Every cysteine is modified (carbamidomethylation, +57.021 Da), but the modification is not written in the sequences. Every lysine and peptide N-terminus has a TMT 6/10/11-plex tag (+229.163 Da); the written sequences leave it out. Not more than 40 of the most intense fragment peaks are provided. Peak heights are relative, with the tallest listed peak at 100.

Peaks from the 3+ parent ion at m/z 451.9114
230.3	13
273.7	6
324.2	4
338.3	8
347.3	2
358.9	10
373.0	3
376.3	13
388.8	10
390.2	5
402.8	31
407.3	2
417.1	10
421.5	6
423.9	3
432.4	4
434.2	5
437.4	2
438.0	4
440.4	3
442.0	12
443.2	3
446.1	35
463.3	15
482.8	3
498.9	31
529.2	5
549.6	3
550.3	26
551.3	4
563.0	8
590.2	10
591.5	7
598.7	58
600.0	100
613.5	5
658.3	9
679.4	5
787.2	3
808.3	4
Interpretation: CREESSK
Conf.: almost certain, 99%
Mods: only the fixed ones
Chemical formula: C49[13C]8H98N14[15N]2O19S
Precursor error: -0.0 ppm
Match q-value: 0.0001
Source protein: Centrosomal protein of 170 kDa (Cep170, Q6A065)
Species: Mus musculus
Measured neutral mass: 1352.712 Da
Residues the ladder does not order: none
Peak labels: 402.8 [b4(2+)], 550.3 [y3], 463.3 [y2], 376.3 [y1], 658.3 [b3-NH3], 338.3 [b3(2+)], 273.7 [b2(2+)], 679.4 [y4], 390.2 [b1], 551.3 [y3 13C], 482.8 [y6(2+)]

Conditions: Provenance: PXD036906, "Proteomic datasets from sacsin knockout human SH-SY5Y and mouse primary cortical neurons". This sample is of Mus musculus origin. Proteolytic enzyme: trypsin. Ions fragmented via CID. Expect fragment mass errors of up to 0.5 m/z.